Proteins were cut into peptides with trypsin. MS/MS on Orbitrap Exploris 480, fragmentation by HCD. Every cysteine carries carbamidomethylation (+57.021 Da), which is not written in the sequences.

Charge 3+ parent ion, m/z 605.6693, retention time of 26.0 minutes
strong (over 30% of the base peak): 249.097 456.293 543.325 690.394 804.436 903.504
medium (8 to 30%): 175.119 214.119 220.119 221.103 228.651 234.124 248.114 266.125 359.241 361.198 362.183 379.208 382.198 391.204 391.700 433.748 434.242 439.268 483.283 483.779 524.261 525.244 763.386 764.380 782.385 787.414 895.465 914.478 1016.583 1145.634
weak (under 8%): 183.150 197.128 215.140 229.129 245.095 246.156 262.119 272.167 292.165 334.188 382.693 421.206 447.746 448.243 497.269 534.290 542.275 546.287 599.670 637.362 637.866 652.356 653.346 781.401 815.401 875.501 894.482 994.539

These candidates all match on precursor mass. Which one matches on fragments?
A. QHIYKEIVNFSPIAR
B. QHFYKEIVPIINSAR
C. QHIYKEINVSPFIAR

The answer is A, QHIYKEIVNFSPIAR. Matched fragment ions of the b and y series: 16 for A, 3 for B and 11 for C.

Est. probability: 0.99
Matched peaks:
804.436 → y7
456.293 → y4
543.325 → y5
690.394 → y6
249.097 → b2-NH3
903.504 → y8
248.114 → b2-H2O
362.183 → b3-NH3
175.119 → y1
782.385 → b6-NH3
228.651 → y4(2+)
361.198 → b3-H2O
895.465 → b7-NH3
266.125 → b2
379.208 → b3
1016.583 → y9
524.261 → b4-H2O
391.700 → b6-NH3(2+)
1145.634 → y10
391.204 → b6-H2O(2+)
439.268 → y4-NH3
525.244 → b4-NH3
214.119 → int(VN)
234.124 → int(NF-CO)
359.241 → y3
787.414 → y7-NH3
534.290 → int(IYKE)
292.165 → int(YK)
653.346 → b5-NH3
246.156 → y2
781.401 → b6-H2O
637.866 → y11(2+) 13C
262.119 → int(NF)
994.539 → b8-NH3
447.746 → b7-H2O(2+)
542.275 → b4
637.362 → y11(2+)
894.482 → b7-H2O
652.356 → b5-H2O
599.670 → precursor-H2O(3+)
229.129 → y2-NH3
272.167 → y5(2+)
421.206 → int(YKE)